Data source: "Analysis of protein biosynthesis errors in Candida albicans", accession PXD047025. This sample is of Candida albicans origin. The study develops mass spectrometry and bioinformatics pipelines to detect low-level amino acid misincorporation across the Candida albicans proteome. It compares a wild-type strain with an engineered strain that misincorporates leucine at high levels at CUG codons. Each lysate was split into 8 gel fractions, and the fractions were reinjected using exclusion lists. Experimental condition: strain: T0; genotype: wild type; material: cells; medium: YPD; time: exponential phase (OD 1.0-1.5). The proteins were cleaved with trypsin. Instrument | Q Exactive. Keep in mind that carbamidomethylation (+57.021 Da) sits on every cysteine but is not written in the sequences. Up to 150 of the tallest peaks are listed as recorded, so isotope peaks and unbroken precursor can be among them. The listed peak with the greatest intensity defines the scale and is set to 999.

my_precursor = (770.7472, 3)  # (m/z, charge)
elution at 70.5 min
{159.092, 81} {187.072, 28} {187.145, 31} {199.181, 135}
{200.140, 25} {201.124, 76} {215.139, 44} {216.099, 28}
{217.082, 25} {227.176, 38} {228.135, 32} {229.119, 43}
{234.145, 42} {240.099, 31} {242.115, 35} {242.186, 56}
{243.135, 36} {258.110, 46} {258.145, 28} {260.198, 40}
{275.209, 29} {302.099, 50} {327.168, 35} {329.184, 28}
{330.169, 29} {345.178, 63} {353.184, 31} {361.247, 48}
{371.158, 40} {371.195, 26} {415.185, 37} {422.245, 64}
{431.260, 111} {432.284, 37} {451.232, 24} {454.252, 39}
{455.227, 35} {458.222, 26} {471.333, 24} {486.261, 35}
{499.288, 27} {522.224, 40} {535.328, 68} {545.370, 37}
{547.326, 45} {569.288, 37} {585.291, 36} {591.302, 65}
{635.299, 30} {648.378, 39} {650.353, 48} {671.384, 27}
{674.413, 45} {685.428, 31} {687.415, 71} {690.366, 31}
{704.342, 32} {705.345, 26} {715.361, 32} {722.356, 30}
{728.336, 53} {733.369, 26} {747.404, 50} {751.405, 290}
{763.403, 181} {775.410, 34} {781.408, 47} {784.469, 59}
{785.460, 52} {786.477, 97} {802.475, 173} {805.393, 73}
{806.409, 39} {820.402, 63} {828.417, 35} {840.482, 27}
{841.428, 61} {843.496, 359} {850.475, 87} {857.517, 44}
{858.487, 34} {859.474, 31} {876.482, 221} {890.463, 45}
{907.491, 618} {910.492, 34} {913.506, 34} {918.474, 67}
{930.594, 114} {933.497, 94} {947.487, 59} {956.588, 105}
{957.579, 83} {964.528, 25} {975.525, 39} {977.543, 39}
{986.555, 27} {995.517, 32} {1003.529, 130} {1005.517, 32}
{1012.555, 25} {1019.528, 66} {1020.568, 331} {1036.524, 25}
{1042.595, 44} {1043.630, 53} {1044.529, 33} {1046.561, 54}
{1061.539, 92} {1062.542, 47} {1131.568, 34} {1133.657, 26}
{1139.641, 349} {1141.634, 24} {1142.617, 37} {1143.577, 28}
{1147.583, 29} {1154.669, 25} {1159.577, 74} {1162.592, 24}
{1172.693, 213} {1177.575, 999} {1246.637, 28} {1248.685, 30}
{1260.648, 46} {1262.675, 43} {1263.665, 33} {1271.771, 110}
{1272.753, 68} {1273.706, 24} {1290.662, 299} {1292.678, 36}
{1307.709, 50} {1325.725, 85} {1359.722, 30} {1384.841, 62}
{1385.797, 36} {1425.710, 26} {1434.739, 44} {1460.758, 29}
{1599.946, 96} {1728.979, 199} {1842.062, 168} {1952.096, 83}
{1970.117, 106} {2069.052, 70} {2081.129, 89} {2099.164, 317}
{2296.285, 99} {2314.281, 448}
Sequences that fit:
1) KITGFTDIGEDILGVTDIM[Oxidation]KK	99%
Mods: oxidation on M19 | Elemental formula: C102H172N24O34S | Monoisotopic mass: 2309.2189 Da | Explained intensity: 40% | Bonds covered: 16 of 20 | Species: Candida albicans | Neutral mass: 2309.220 Da | Stretches of unproven order: K1-I2, T3-F5
Explained peaks: 275.209 y(2); 422.245 y(3); 535.328 y(4); 650.353 y(5); 751.405 y(6); 850.475 y(7); 907.491 y(8); 454.252 y(8)++; 1020.568 y(9); 1133.657 y(10); 1248.685 y(11); 1434.739 y(13); 2069.052 y(19); 242.186 b(2); 547.326 b(5); 648.378 b(6); 763.403 b(7); 876.482 b(8); 933.497 b(9); 1177.575 b(11); 1290.662 b(12); 1460.758 b(14); 471.333 y(4)-CH4SO; 786.477 y(7)-CH4SO; 843.496 y(8)-CH4SO; 890.463 y(8)-NH3; 1359.722 y(12)-H2O; 947.487 y(17)-NH3++; 858.487 b(8)-H2O; 1044.529 b(10)-H2O; 1159.577 b(11)-H2O; 258.145 int. GVT; 302.099 int. GED; 330.169 int. TDI; 415.185 int. DIGE
Another precursor seems to contribute: LISADGKDFVLQTLDVEEVSK [z=3] - 227.176 b(2); 234.145 y(2); 591.302 y(5); 690.366 y(6); 805.393 y(7); 918.474 y(8); 1019.528 y(9); 1046.561 b(10); 1147.583 y(10)